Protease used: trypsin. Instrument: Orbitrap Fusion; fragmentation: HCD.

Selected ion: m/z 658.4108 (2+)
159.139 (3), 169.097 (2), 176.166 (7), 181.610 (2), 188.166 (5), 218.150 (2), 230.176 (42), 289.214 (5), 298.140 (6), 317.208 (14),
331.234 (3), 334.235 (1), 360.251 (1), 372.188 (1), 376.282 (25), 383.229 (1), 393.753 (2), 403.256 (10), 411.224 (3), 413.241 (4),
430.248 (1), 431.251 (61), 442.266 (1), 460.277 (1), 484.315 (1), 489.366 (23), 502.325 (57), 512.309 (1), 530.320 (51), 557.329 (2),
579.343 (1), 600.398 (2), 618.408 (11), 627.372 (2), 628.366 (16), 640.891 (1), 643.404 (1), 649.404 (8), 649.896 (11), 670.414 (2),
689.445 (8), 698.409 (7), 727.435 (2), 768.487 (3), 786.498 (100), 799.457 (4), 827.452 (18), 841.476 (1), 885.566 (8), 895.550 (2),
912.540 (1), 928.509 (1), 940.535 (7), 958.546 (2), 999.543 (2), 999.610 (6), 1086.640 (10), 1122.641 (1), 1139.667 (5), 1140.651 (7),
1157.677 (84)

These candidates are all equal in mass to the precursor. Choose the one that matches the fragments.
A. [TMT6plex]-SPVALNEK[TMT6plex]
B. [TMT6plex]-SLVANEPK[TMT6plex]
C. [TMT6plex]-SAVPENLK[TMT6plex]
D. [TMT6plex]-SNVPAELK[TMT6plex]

Which one? D, [TMT6plex]-SNVPAELK[TMT6plex]. The number of matched b and y ions is 4 for A, 5 for B, 6 for C and 15 for D.

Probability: 0.99
Matched peaks:
169.097: internal PA
289.214: a1
298.140: internal PAE
317.208: b1
376.282: y1
393.753: y5++
403.256: a2
413.241: b2-H2O
431.251: b2
489.366: y2
502.325: a3
512.309: b3-H2O
530.320: b3
600.398: y3-H2O
618.408: y3
627.372: b4
649.404: prec-H2O++
649.896: prec-NH3++
670.414: a5
689.445: y4
698.409: b5
768.487: y5-H2O
786.498: y5
799.457: a6
827.452: b6
885.566: y6
912.540: a7
940.535: b7
999.610: y7